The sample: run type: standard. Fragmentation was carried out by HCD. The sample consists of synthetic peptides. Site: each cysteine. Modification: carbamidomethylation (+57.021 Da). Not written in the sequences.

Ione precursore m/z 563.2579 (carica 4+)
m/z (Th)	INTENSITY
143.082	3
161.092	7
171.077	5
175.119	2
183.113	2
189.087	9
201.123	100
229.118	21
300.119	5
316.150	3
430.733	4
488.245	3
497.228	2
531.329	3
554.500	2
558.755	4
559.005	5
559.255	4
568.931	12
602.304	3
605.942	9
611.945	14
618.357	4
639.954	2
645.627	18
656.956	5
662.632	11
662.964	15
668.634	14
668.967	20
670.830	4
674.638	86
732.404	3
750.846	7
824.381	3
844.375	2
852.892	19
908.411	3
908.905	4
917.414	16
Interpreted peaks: 201.123 (a2), 674.638 (y17 3+), 229.118 (b2), 852.892 (y14 2+), 645.627 (y16 3+), 917.414 (y15 2+), 611.945 (y15 3+), 568.931 (y14 3+), 189.087 (internal-ST), 750.846 (y12 2+), 161.092 (internal-ST-CO), 171.077 (internal-ST-H2O), 559.005 (parent-NH3 4+), 670.830 (y11 2+), 908.905 (y15-NH3 2+), 559.255 (parent-NH3 4+ isotope), 558.755 (parent-H2O 4+), 618.357 (y5), 430.733 (y7 2+), 488.245 (y8 2+), 908.411 (y15-H2O 2+), 824.381 (y13 2+), 732.404 (y6), 602.304 (y10 2+), 531.329 (y4), 316.150 (b3), 844.375 (y14-NH3 2+), 175.119 (y1)
Leading candidate: DISTEGFCHLDDQNSEVKR
ID confidence: high
Modified residues: only the fixed ones
Theoretical neutral mass: 2249.0019 Da
Cleavages seen: 14 of 18
Measured neutral mass: 2249.002 Da